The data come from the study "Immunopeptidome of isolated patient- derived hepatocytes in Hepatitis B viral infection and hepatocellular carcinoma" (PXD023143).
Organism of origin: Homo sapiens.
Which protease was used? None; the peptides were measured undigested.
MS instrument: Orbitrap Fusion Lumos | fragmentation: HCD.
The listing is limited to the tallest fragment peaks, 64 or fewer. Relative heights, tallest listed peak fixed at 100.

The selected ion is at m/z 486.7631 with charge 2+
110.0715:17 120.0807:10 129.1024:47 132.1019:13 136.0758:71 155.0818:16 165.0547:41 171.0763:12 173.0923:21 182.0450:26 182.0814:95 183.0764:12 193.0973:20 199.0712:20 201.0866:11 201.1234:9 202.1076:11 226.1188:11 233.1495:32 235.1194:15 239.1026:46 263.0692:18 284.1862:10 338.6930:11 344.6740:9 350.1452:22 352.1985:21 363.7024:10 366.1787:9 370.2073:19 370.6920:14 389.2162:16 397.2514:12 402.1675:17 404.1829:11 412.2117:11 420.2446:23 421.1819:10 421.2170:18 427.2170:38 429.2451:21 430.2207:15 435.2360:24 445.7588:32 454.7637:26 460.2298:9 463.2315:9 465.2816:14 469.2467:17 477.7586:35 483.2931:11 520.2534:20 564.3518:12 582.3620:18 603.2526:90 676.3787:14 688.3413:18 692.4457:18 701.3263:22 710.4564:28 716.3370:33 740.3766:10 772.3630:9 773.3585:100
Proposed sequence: DM(ox)KVLHTI
Estimated confidence: confident, 99%
Also possible: nothing close
Modifications: oxidation on M2
Molecular formula: C42H73N11O13S
Calculated monoisotopic mass: 971.5110 Da
Intensity explained: 29%
Stretches of unproven order: none
Peak annotations:
imm. H: 110.0715
y1: 132.1019
b2-CH4SO: 199.0712
y2: 233.1495
b2: 263.0692
y3-H2O: 352.1985
y3: 370.2073
b6^2: 370.6920
y7-CH4SO^2: 397.2514
b7-H2O^2: 412.2117
y7-H2O^2: 420.2446
b7^2: 421.2170
y7^2: 429.2451
prec-CH4SO^2: 454.7637
y4-H2O: 465.2816
prec-H2O^2: 477.7586
y4: 483.2931
y5-H2O: 564.3518
y5: 582.3620
b6-CH4SO: 676.3787
y6-H2O: 692.4457
y6: 710.4564
b6: 740.3766